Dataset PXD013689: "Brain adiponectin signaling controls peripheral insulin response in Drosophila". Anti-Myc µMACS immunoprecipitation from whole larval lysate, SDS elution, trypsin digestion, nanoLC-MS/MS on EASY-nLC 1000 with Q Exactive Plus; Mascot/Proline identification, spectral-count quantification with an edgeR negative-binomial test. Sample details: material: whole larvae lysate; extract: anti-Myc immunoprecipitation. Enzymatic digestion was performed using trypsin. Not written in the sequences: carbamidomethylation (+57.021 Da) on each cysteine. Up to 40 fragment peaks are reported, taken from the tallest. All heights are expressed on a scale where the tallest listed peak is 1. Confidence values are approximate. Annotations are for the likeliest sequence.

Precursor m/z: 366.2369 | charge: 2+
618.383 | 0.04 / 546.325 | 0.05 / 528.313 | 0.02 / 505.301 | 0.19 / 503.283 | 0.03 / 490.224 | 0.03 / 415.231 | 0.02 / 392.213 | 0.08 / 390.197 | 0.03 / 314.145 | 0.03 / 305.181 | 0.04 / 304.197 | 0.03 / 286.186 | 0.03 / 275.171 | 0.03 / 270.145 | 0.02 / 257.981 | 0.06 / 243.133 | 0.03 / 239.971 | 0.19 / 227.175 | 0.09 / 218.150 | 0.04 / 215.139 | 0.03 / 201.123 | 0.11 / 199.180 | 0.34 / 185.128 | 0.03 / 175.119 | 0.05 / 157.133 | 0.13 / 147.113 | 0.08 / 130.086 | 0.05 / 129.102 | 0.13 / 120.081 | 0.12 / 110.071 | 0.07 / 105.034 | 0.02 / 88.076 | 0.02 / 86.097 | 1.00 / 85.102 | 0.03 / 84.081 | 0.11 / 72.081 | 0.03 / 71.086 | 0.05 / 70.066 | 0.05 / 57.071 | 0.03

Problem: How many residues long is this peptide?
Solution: The peptide has 7 residues.

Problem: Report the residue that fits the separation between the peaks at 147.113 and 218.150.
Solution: For a gap of 71.037, the match is alanine (A), with residue mass 71.037.

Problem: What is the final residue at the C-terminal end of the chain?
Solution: That is lysine (K).

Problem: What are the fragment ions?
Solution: y1 = 147.11, y2 = 218.15, y3 = 305.18, y4 = 392.21, y5 = 505.30, y6 = 618.38, b2 = 227.18, y1-H2O = 129.10, y1-NH3 = 130.09, y2-NH3 = 201.12, a2 = 199.18, imm. K-NH3 = 84.08, imm. L/I = 86.10

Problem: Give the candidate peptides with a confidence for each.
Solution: LLLSSAK (99%)

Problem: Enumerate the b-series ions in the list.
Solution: b2.

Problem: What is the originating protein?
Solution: Surfeit locus protein 6 homolog (Surf6, Q9VDS6), residues 132 to 138.

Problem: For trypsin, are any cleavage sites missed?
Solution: Zero missed sites.